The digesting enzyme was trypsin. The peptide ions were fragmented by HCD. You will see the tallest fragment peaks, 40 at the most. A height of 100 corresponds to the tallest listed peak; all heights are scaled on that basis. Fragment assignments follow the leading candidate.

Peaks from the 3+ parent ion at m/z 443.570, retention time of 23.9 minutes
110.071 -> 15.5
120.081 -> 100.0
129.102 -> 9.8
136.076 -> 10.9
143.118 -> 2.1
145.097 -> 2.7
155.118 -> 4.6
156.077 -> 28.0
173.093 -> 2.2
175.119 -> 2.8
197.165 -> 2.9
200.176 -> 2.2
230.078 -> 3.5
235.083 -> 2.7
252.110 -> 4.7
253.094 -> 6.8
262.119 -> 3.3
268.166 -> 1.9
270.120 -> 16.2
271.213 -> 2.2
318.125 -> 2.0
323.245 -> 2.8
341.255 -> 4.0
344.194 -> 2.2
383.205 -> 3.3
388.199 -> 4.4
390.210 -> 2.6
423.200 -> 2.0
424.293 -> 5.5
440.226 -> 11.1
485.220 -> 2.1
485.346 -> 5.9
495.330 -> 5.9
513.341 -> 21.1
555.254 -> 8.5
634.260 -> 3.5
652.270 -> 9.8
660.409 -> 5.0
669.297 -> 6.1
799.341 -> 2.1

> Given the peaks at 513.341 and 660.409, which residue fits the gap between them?
The two peaks differ by 147.068; this matches phenylalanine (F), residue mass 147.068.

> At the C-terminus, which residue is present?
H (histidine).

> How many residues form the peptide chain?
12 residues long.

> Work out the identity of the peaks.
| m/z | ion |
|---|---|
| 156.077 | y1 |
| 270.120 | y2 |
| 383.205 | y3 |
| 440.226 | y4 |
| 555.254 | y5 |
| 669.297 | y6 |
| 341.255 | b3 |
| 513.341 | b5 |
| 660.409 | b6 |
| 252.110 | y2-H2O |
| 253.094 | y2-NH3 |
| 423.200 | y4-NH3 |
| 652.270 | y6-NH3 |
| 799.341 | y7-NH3 |
| 323.245 | b3-H2O |
| 424.293 | b4-H2O |
| 495.330 | b5-H2O |
| 200.176 | a2 |
| 485.346 | a5 |
| 145.097 | int TA-CO |
| 173.093 | int TA |
| 230.078 | int ND |
| 262.119 | int FN |
| 110.071 | H immonium |
| 120.081 | F immonium |

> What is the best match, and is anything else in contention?
KVITAFNDGLNH [confident]